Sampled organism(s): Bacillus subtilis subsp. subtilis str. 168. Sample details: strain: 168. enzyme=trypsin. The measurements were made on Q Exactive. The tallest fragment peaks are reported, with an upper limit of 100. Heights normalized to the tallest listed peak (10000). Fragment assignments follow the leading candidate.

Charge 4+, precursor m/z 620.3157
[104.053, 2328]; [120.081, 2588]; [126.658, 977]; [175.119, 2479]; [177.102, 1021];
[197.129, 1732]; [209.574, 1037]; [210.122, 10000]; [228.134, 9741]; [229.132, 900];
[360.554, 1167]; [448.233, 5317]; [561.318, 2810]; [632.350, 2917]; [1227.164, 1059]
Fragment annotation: 104.05 imm. M, 175.12 y1, 197.13 internal PV, 210.12 b2-H2O, 228.13 b2, 229.13 y2-NH3, 448.23 y4, 561.32 y5, 632.35 y6
Putative IDs:
  LNIPVISAGMDTVTESAM(+15.99)AIAMAR (very low, 35%)
  LNIPVISAGM(+15.99)DTVTESAMAIAMAR (very low, 25%)
The fragments leave the site open.